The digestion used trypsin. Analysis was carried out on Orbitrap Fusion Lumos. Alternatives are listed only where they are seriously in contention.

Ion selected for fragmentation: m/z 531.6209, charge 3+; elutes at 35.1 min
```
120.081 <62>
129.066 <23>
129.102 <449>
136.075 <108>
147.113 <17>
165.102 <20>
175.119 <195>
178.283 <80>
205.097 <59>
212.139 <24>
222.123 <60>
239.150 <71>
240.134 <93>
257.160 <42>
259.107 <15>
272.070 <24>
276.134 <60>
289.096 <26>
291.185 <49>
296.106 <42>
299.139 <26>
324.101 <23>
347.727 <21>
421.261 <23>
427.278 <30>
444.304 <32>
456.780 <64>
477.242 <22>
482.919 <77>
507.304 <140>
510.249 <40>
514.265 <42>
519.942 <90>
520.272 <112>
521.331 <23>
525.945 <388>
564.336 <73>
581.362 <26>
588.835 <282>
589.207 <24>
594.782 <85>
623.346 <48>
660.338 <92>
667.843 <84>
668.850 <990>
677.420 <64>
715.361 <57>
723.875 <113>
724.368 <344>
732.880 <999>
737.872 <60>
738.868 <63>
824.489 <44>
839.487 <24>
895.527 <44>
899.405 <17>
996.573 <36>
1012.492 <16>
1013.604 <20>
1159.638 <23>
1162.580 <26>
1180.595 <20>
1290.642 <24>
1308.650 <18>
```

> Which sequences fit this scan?
KQC(+57.02)YTAFLHLRR (99%)

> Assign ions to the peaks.
175.119 y1 +R, 444.304 y3 +LR, 581.362 y4 +H, 291.185 y4 2+, 347.727 y5 2+ +L, 421.261 y6 2+ +F, 456.780 y7 2+ +A, 1013.604 y8 +T, 507.304 y8 2+, 588.835 y9 2+ +Y, 668.850 y10 2+ +C(+57.02), 732.880 y11 2+ +Q, 257.160 b2 +KQ, 899.405 b7, 1012.492 b8 +L, 427.278 y3-NH3, 564.336 y4-NH3, 677.420 y5-NH3, 824.489 y6-NH3, 895.527 y7-NH3, 996.573 y8-NH3, 1159.638 y9-NH3, 660.338 y10-NH3 2+, 723.875 y11-H2O 2+, 724.368 y11-NH3 2+, 239.150 b2-H2O, 240.134 b2-NH3, 120.081 b2-H2O 2+, 525.945 parent-NH3 3+, 289.096 int QC(+57.02), 296.106 int C(+57.02)Y-CO, 324.101 int C(+57.02)Y, 136.075 imm(Y)

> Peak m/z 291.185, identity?
Ion: y4 2+. m/z: 291.185. Corresponds to the last 4 residues (HLRR), charge 2+.

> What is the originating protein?
Phosphatidylinositol 3-kinase catalytic subunit type 3 (PIK3C3, Q8NEB9), residues 800 to 811.

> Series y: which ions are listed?
y1, y3, y4, y5, y6, y7, y8, y9, y10 and y11.

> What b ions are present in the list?
b2, b7 and b8.